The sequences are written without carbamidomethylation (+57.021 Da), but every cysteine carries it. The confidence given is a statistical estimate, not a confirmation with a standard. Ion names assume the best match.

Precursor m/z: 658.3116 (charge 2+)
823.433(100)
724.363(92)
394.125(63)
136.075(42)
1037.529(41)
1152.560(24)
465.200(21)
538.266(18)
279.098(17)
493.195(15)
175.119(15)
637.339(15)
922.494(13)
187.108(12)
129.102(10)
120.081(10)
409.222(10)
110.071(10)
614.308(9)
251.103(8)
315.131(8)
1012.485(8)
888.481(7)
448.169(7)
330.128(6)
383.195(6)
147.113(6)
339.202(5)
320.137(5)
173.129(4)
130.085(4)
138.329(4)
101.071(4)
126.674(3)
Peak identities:
175.12  y1+
409.22  y3+
538.27  y4+
637.34  y5+
724.36  y6+
823.43  y7+
922.49  y8+
1037.53  y9+
1152.56  y10+
279.10  b2+
394.13  b3+
493.20  b4+
251.10  a2+
465.20  a4+
187.11  internal VS
330.13  internal DDV
120.08  imm F
136.08  imm Y
Best hit: YDDVVSVEFSR - confident
Monoisotopic mass: 1314.6092 Da
Precursor error: -0.4 ppm
Backbone bonds with an ion: 9 of 10
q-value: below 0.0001
Organism: Toxoplasma gondii

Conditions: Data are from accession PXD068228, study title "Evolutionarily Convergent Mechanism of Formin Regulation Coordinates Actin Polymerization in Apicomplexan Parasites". The sample is from Toxoplasma gondii ME49. Recorded for this sample: strain: ME49; extract: in-gel tryptic digest. The protease used was trypsin. MS instrument: Orbitrap Eclipse.